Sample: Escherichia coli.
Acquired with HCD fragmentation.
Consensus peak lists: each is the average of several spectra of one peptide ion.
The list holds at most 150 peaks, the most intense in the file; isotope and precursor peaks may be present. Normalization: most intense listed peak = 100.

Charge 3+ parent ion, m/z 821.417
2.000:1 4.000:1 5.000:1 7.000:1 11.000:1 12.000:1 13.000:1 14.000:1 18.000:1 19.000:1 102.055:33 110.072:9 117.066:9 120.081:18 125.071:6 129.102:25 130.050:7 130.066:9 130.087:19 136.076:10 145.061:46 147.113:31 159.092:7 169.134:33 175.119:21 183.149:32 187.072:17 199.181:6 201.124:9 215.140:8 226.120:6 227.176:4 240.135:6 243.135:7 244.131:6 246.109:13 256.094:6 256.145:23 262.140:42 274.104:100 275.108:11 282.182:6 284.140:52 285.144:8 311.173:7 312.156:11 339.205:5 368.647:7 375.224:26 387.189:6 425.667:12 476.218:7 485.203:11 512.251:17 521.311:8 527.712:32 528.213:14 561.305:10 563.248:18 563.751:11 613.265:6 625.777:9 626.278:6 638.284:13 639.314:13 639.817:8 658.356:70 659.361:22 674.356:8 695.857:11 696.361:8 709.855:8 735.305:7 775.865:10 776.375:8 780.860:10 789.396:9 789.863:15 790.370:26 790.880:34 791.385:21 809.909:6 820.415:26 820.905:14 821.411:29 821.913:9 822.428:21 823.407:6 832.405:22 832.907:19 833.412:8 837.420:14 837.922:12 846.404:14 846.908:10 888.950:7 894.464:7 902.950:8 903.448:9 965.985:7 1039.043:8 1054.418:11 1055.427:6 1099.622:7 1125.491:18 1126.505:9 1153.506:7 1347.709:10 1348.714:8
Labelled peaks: {"147.113": "y(1) +K", "262.140": "y(2) +D", "375.224": "y(3) +I", "561.305": "y(4) +W", "658.356": "y(5) +P", "1099.622": "y(10)", "145.061": "b(2) +SG", "274.104": "b(3) +E", "387.189": "b(4) +L", "1054.418": "b(10)", "129.102": "y(1)-18", "130.087": "y(1)-17", "244.131": "y(2)-18", "256.094": "b(3)-18", "117.066": "a(2)", "246.109": "a(3)", "821.411": "parent(3+)", "282.182": "PLA internal", "339.205": "PLAG internal", "512.251": "PWID internal", "102.055": "immonium E", "120.081": "immonium F", "159.092": "immonium W", "275.108": "b(3) isotope", "659.361": "y(5) isotope", "1055.427": "b(10) isotope"}
Best match: SGELPVDNFGVPLAGSLIPWIDK with a potassium ion in place of a proton (+37.956 Da) (unlocalised) (firm, 99%)
From protein: Aspartate-semialdehyde dehydrogenase (asd, P0A9Q9)
Protein's organism: Escherichia coli